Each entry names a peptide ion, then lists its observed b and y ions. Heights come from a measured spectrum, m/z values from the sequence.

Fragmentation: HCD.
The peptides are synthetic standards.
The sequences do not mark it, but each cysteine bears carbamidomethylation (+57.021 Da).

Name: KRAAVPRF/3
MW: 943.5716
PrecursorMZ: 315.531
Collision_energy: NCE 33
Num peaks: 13
166.086 2 y1+
178.624 2 b3++
210.124 10 y3++
214.142 5 b4++
285.203 3 b2+
322.187 17 y2+
356.240 3 b3+
408.746 3 y7++
419.240 100 y3+
427.278 15 b4+
518.309 5 y4+
589.346 1 y5+
660.383 2 y6+

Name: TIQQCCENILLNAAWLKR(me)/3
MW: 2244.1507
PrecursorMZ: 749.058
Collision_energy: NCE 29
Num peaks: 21
189.135 7 y1+
215.139 33 b2+
317.230 7 y2+
343.198 19 b3+
430.314 6 y3+
436.759 4 y7++
493.301 15 y8++
549.843 18 y9++
606.385 5 y10++
616.393 16 y4+
663.406 16 y11++
687.430 24 y5+
727.928 20 y12++
758.467 13 y6+
807.943 47 y13++
872.510 57 y7+
887.958 100 y14++
951.987 74 y15++
985.594 51 y8+
1016.017 89 y16++
1098.678 33 y9+

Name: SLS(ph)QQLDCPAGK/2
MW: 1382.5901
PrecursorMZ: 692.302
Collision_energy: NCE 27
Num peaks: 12
147.113 34 y1+
201.123 21 b2+
204.134 36 y2+
275.171 9 y3+
372.224 72 y4+
444.716 14 y8++
532.255 55 y5+
647.282 77 y6+
760.366 100 y7+
888.424 57 y8+
1016.483 20 y9+
1183.481 14 y10+

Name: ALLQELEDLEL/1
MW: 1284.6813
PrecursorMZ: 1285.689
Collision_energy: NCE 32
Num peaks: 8
185.128 53 b2+
298.213 47 b3+
426.271 33 b4+
555.314 100 b5+
668.398 30 b6+
797.440 15 b7+
912.467 28 b8+
1025.551 3 b9+

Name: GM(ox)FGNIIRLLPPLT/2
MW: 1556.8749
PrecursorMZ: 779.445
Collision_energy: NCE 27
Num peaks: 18
205.064 2 b2+
330.202 6 y3+
427.255 100 y4+
453.237 2 b8++
509.779 3 b9++
540.339 1 y5+
566.321 2 b10++
614.847 5 b11++
663.374 7 b12++
719.916 4 b13++
809.524 3 y7+
905.466 1 b8+
922.608 3 y8+
1018.550 3 b9+
1035.693 1 y9+
1131.634 66 b10+
1206.757 2 y11+
1353.825 2 y12+

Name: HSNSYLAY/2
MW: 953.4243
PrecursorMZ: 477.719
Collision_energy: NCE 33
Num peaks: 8
182.081 100 y1+
225.098 4 b2+
253.118 23 y2+
339.141 8 b3+
426.173 10 b4+
589.237 30 b5+
702.321 25 b6+
773.358 6 b7+

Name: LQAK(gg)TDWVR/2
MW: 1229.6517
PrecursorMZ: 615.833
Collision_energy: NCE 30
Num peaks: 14
175.119 12 y1+
242.150 38 b2+
274.187 5 y2+
313.187 7 b3+
459.743 4 y6++
460.267 15 y3+
495.262 10 y7++
555.325 3 b4+
575.294 9 y4+
676.341 37 y5+
771.400 2 b6+
918.479 24 y6+
989.516 100 y7+
1117.575 4 y8+

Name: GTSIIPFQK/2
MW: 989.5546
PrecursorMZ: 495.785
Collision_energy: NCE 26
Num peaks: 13
147.113 4 y1+
159.076 11 b2+
246.108 2 b3+
275.171 4 y2+
316.692 3 y5++
359.193 11 b4+
416.750 2 y7++
422.240 3 y3+
472.277 4 b5+
519.293 100 y4+
632.377 53 y5+
745.461 13 y6+
832.493 31 y7+